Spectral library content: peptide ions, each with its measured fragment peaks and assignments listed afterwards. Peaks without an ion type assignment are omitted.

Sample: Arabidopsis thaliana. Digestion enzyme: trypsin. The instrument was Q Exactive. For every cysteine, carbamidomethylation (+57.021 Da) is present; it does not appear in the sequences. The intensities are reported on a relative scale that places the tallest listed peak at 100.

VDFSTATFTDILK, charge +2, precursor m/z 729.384
496.282|25 = y9-H2O++
589.358|16 = y5
736.428|32 = y6
837.480|75 = y7
908.511|86 = y8
1009.555|83 = y9
1096.592|100 = y10
1243.650|48 = y11
Confidence: 99%

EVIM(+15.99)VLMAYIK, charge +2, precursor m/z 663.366
423.265|21 = y3
471.235|31 = b4-H2O
479.231|12 = int(LMAY)
494.298|26 = y4
625.340|39 = y5
738.427|81 = y6
837.494|100 = y7
920.529|54 = y8-CH4SO
984.527|78 = y8
Confidence: 99%

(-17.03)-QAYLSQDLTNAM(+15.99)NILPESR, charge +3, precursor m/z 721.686
431.232|10 = a4
459.229|13 = b4
471.224|8 = y4-NH3
488.244|100 = y4
528.247|4 = b5-H2O
546.261|14 = b5
601.330|78 = y5
714.419|19 = y6
789.336|7 = b7
828.458|45 = y7
911.497|12 = y8-CH4SO
975.500|21 = y8
982.536|7 = y9-CH4SO
985.474|6 = b9-H2O
1046.532|14 = y9
1096.584|15 = y10-CH4SO
1160.575|20 = y10
1188.557|9 = b11
1261.628|18 = y11
Confidence: 99%